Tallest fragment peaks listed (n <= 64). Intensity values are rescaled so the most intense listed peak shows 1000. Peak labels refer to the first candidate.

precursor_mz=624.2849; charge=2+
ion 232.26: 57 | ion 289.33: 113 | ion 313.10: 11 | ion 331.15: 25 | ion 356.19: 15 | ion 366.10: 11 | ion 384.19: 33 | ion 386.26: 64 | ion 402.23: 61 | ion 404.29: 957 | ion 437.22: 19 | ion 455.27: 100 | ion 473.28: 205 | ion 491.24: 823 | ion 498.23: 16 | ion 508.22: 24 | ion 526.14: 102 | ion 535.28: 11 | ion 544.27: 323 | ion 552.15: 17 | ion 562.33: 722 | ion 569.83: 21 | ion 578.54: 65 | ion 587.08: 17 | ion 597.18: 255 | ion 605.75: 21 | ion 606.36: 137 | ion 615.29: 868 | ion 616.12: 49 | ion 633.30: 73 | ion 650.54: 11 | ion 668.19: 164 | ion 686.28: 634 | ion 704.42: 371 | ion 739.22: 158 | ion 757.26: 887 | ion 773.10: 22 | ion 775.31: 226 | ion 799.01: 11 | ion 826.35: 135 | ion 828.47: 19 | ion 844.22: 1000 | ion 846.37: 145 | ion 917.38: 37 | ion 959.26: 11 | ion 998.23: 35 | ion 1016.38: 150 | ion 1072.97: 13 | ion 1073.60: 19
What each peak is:
289.33  y(3) +GGR
404.29  y(4) +D
491.24  y(5) +S
562.33  y(6) +A
633.30  y(7) +A
704.42  y(8) +A
775.31  y(9) +A
846.37  y(10) +A
917.38  y(11) +A
331.15  b(4)
402.23  b(5) +A
473.28  b(6) +A
544.27  b(7) +A
686.28  b(9) +AA
757.26  b(10) +A
844.22  b(11) +S
1016.38  b(13) +DG
386.26  y(4)-H2O
384.19  b(5)-H2O
455.27  b(6)-H2O
526.14  b(7)-H2O
597.18  b(8)-H2O
668.19  b(9)-H2O
739.22  b(10)-H2O
826.35  b(11)-H2O
Possible identities: {"GSDAAAAAAASDGGR": 0.99}
PTMs: none; Theoretical neutral mass: 1246.5538 Da; Mass error: +1.2 ppm; Matched intensity: 84%; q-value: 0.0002; Organism: Trichonephila clavipes

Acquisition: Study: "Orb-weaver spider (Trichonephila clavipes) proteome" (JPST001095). The sample was prepared from Trichonephila clavipes. Conditions of this sample: material: dragline silk. Protein cleavage by trypsin. The measurements were made on LTQ Orbitrap. Fragment tolerance: 0.5 m/z.